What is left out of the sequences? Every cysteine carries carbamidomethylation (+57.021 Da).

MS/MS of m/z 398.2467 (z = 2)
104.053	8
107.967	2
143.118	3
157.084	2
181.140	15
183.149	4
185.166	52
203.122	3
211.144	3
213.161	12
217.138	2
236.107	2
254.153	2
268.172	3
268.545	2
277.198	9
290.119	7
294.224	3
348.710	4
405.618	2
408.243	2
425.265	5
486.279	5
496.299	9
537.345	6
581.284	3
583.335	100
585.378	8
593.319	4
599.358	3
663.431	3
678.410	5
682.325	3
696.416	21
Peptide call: VLSAMIR[Label:13C(6)]
Certainty: 99%
Mods: a heavy SILAC label on R7
Formula: C28[13C]6H64N10O9S
Share of listed intensity explained: 79%
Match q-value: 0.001
Protein's organism: Homo sapiens
Precursor neutral mass: 794.479 Da
Peak annotations:
y1: 181.140
y2: 294.224
y3: 425.265
y4: 496.299
y5: 583.335
y6: 696.416
y6^2: 348.710
b2: 213.161
y2-NH3: 277.198
y3-NH3: 408.243
y6-H2O: 678.410
a2: 185.166
int(SAM): 290.119
Imm-M: 104.053

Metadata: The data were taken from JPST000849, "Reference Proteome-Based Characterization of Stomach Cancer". Sample source (organism): Homo sapiens. Conditions of this sample: strain: SNU-5; material: cells; health: stomach cancer; fraction: fraction 7. Proteolysis was carried out with trypsin. How were the spectra acquired? On Q Exactive, using HCD.